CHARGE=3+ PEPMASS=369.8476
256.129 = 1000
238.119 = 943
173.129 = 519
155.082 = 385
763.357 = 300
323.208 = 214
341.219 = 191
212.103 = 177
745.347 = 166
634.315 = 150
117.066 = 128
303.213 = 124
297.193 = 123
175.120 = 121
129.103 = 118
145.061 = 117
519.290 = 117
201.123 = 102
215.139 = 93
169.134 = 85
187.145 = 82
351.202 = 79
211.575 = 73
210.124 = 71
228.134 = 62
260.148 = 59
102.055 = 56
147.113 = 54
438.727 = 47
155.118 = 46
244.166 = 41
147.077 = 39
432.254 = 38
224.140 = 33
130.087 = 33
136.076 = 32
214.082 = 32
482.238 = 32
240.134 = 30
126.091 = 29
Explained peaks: 175.120 (y1 +R), 303.213 (y2 +K), 432.254 (y3 +E), 519.290 (y4 +S), 260.148 (y4(2+)), 634.315 (y5 +D), 763.357 (y6 +E), 438.727 (y7(2+) +L), 482.238 (y8(2+) +S), 145.061 (b2 +GS), 745.347 (y6-18), 214.082 (b3-18), 117.066 (a2), 102.055 (immonium E)
Top hit: GSSLEDSEKR (prob. 99%)
Modifications: none; Calculated mass: 1106.5204 Da; Matched intensity: 24%; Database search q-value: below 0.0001; From protein: Phosphoglucomutase (pgcA, P18159); Residues: 551-560; Order taken from the database: G1-S2

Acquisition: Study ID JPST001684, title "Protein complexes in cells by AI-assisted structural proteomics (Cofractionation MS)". Species: Bacillus subtilis subsp. subtilis str. 168. Protease used: trypsin. Recorded on Q Exactive.